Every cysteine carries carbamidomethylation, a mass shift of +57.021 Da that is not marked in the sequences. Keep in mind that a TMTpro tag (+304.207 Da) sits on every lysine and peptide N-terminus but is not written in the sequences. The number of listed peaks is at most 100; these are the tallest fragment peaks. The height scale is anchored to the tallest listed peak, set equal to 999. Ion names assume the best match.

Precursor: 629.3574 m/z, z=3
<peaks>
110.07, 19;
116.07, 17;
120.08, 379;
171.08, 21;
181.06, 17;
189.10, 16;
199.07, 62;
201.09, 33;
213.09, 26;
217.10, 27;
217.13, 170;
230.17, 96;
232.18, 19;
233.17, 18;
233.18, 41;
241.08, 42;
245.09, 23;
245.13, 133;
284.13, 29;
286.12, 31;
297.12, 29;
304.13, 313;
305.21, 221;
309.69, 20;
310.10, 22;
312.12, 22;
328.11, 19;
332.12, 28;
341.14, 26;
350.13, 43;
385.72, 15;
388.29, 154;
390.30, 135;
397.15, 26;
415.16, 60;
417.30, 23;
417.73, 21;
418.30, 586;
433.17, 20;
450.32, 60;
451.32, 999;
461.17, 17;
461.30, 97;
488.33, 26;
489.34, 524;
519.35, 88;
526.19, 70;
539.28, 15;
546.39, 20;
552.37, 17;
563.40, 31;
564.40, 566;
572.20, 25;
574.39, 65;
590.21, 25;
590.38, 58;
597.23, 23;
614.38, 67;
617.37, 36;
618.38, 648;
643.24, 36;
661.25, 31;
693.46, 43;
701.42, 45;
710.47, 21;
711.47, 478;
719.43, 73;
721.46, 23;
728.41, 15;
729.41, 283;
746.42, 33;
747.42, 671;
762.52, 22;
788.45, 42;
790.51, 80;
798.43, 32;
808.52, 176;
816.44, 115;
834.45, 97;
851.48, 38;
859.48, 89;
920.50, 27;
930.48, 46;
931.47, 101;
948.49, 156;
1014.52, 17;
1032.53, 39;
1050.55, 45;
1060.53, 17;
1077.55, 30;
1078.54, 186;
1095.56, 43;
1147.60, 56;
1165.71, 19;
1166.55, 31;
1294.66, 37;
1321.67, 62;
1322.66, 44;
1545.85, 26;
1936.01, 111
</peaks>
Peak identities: none made
Top hit: unknown
Neutral mass: 1885.050 Da

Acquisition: Organism(s): Rattus norvegicus. The sample: material: hippocampus; time: young adult (8 weeks old at start); tmt mix: ethanol gavage and water gavage rats; fraction: 7. The peptides result from digestion with trypsin. Data were collected on Q Exactive HF.